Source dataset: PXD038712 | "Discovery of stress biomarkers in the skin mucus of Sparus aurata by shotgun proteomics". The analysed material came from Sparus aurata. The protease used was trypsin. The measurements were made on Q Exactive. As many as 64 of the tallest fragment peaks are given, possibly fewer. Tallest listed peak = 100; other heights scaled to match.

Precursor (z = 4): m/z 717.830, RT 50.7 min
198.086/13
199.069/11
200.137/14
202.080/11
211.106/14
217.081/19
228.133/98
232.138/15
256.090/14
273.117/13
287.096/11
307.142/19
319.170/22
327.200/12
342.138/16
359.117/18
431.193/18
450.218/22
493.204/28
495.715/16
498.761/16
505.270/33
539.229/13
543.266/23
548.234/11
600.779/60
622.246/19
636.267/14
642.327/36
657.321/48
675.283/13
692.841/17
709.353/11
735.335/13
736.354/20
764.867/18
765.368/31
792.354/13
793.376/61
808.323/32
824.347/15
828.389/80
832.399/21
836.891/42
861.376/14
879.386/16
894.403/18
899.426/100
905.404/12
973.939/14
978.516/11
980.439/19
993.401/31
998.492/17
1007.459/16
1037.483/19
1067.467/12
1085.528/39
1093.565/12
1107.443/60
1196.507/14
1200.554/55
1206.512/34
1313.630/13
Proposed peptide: TSPAEHGGSVGSESGGSAIDSVAGEHSVSGR
Match probability: 99%
Mods: none
Calculated monoisotopic mass: 2867.2918 Da
Share of listed intensity explained: 61%
Bonds covered: 18 of 30
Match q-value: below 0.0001
Order not shown by the fragments: T1-S9, V10-G11, G24-E25, S27-V28, G30-R31
Peak annotations:
199.069 SE-H2O internal
202.080 GGS internal
217.081 SE internal
228.133 VAG internal
232.138 y2
273.117 GGSA internal
319.170 y3
450.218 y9(2+)
505.270 y5
543.266 y11(2+)
600.779 y12(2+)
642.327 y6
657.321 y13(2+)
692.841 y14(2+)
736.354 y15(2+)
764.867 y16(2+)
765.368 y16(2+) 13C
793.376 y17(2+)
824.347 b9
828.389 y8
836.891 y18(2+)
899.426 y9
905.404 b10-H2O
980.439 b11
998.492 y10
1067.467 b12
1085.528 y11
1196.507 b13
1200.554 y12
1313.630 y13